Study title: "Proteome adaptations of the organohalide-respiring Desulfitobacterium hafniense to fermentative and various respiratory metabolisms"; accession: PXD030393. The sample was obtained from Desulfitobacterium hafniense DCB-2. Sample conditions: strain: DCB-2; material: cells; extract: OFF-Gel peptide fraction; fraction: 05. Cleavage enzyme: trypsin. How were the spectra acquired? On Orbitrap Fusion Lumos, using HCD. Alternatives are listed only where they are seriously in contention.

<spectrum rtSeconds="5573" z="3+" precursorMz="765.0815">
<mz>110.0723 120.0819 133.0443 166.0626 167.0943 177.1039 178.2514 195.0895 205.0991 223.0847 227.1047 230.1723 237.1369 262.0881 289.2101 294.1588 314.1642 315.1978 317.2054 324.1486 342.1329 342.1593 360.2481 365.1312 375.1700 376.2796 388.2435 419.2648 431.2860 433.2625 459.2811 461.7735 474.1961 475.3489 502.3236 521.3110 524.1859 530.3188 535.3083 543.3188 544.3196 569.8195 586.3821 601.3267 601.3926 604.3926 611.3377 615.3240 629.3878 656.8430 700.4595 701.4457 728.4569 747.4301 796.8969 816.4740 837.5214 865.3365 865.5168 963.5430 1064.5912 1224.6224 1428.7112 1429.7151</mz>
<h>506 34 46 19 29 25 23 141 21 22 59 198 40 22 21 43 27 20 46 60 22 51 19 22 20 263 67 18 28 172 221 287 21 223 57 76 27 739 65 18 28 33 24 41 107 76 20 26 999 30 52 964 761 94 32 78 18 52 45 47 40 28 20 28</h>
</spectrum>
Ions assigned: 376.28 y1; 475.35 y2; 604.39 y3; 701.45 y4; 816.47 y5; 963.54 y6; 1064.59 y7; 1224.62 y8; 1428.71 y10; 317.21 b1; 388.24 b2; 459.28 b3; 530.32 b4; 629.39 b5; 728.46 b6; 865.52 b7; 433.26 b7(2+); 461.77 b8(2+); 535.31 b9(2+); 615.32 b10(2+); 796.90 b13(2+); 586.38 y3-18; 656.84 b11-18(2+); 289.21 a1; 360.25 a2; 431.29 a3; 502.32 a4; 601.39 a5; 700.46 a6; 837.52 a7; 167.09 internal HG-28; 177.10 internal GF-28; 195.09 internal HG; 205.10 internal GF; 227.10 internal PE; 237.14 internal VH; 262.09 internal C[Carbamidomethyl]T; 294.16 internal VHG; 342.13 internal DPE; 342.16 internal HGF; 365.13 internal GFC[Carbamidomethyl]; 524.19 internal C[Carbamidomethyl]TFD; 110.07 immonium H; 120.08 immonium F; 133.04 immonium C(cam); 230.17 whole tag; 1429.72 y10 M+1
Likeliest peptide: [TMT6plex]-SAAAVVHGFC[Carbamidomethyl]TFDPEVK[TMT6plex] [firm, 99%]
Modified residues: a TMT 6/10/11-plex tag on the N-terminus, carbamidomethylation on C10 and a TMT 6/10/11-plex tag on K17 | Elemental formula: C98[13C]8H163N23[15N]2O29S | Precursor mass error: +10.8 ppm | Share of listed intensity explained: 92% | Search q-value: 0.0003 | Taxon: Desulfitobacterium hafniense | Precursor neutral mass: 2292.223 Da